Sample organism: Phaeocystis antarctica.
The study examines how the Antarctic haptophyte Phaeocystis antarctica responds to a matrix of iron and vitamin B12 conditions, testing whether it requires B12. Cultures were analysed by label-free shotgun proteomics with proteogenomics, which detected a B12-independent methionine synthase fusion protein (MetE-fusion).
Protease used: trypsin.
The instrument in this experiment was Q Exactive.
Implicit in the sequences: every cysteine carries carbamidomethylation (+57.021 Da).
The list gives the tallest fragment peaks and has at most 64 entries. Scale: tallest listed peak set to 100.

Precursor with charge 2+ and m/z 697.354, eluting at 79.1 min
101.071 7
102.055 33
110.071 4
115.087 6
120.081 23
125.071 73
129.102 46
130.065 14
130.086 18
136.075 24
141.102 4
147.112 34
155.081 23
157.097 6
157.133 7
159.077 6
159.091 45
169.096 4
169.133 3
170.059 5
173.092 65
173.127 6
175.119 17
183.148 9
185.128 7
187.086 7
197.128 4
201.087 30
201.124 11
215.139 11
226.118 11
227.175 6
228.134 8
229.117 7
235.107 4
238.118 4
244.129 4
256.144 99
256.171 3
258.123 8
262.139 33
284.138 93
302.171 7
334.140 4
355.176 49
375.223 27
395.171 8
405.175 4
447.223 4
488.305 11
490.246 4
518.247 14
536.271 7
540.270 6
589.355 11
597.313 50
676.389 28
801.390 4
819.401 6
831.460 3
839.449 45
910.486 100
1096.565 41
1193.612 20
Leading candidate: AEPWAYSTLLDK
Probability: 99%
Other contenders: none
Mods: none; Elemental formula: C65H96N14O20; Monoisotopic mass: 1392.6925 Da; Explained intensity: 76%; Cleavages seen: 10 of 11; From protein: AAA+ ATPase domain-containing protein (PANT1444_LOCUS8057, A0A7S0EH16); Position in protein: 84-95; Measured neutral mass: 1392.693 Da; Specificity: one end was not made by the enzyme; Order not shown by the fragments: A1-E2
Matched peaks: 102.055 = Imm-E, 129.102 = y1-H2O+, 130.086 = y1-NH3+, 136.075 = Imm-Y, 147.112 = y1+, 159.091 = Imm-W, 173.092 = a2+, 197.128 = TL-H2O internal, 201.087 = b2+, 201.124 = LD-CO internal, 215.139 = TL internal, 227.175 = LL internal, 229.117 = LD internal, 235.107 = AY internal, 244.129 = y2-H2O+, 256.144 = PW-CO internal, 258.123 = WA internal, 262.139 = y2+, 284.138 = PW internal, 302.171 = STL internal, 355.176 = PWA internal, 375.223 = y3+, 488.305 = y4+, 540.270 = y9-NH3++, 589.355 = y5+, 597.313 = y10++, 676.389 = y6+, 839.449 = y7+, 910.486 = y8+, 1096.565 = y9+, 1193.612 = y10+